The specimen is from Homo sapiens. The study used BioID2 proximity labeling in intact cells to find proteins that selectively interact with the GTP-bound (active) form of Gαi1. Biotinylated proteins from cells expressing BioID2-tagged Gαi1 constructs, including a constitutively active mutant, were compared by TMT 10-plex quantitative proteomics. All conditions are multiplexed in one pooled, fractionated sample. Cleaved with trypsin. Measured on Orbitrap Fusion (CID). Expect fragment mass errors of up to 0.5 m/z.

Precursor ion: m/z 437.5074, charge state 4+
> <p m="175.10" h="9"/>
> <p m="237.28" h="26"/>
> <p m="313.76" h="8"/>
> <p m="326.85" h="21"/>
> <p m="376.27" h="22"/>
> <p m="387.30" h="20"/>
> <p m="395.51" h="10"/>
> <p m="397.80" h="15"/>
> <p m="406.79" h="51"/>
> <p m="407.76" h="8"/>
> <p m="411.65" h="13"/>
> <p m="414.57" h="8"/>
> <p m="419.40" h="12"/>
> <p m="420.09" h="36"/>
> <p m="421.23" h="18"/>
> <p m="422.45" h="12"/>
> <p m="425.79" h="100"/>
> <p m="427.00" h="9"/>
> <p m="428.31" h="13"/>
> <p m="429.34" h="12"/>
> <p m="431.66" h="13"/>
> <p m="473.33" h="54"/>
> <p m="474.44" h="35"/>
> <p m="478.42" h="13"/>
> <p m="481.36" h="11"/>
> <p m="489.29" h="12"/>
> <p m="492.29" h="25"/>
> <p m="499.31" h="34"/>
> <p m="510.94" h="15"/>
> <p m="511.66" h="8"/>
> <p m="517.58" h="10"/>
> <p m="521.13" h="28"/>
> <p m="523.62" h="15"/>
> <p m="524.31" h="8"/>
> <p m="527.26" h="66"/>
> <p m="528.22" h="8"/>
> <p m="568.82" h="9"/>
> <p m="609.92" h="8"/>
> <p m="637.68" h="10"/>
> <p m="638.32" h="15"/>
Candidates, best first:
1. (tmt)-LMHILHANDPK(tmt) | firm, 98%
Modifications: a TMT 6/10/11-plex tag on the N-terminus and a TMT 6/10/11-plex tag on K11; Precursor mass error: -0.7 ppm; Matched intensity: 17%; Bond coverage: 5 of 10; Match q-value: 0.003; Source protein: Breast cancer type 2 susceptibility protein (BRCA2, P51587); Taxon: Homo sapiens; Observed mass: 1746.000 Da; Stretches of unproven order: L1-H3, H6-A7, N8-D9
Fragment annotation: y1 376.27 | y2 473.33 | y8(2+) 568.82 | b5(2+) 419.40 | b7(2+) 523.62 | y5(2+) or b8(3+) 387.30 | y9(2+) or b9(2+) 637.68